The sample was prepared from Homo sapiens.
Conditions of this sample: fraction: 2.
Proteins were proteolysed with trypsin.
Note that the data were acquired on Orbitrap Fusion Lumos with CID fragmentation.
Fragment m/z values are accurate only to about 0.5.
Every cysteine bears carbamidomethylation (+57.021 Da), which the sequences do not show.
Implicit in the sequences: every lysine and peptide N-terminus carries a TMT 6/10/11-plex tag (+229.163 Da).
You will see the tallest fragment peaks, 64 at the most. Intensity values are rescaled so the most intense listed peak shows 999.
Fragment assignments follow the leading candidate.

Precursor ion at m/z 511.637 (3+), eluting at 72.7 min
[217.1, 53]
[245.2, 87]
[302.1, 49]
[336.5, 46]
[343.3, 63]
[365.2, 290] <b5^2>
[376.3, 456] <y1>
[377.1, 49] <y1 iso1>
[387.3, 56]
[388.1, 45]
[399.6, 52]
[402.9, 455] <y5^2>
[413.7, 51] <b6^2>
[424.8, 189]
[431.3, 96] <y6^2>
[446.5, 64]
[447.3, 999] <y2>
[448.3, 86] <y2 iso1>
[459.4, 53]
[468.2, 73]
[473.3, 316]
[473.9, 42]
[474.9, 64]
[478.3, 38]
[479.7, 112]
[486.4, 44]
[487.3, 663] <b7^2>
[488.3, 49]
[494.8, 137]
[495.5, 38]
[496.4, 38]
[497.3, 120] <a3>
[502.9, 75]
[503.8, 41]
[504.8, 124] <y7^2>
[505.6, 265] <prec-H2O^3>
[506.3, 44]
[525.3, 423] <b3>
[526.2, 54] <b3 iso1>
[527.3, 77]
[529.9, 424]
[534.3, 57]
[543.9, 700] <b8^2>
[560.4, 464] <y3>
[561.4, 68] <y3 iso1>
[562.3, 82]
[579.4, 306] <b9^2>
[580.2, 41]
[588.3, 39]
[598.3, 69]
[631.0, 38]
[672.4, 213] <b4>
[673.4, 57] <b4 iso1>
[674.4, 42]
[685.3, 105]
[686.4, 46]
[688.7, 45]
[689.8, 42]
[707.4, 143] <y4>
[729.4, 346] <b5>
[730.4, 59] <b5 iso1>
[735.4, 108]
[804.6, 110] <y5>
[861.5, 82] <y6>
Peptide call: ASHFGPFIAK
Probability correct: 99%
Other contenders: none
Formula: C68[13C]8H115N15[15N]2O16 | Backbone bonds with an ion: 7 of 9 | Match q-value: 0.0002 | Protein's organism: Homo sapiens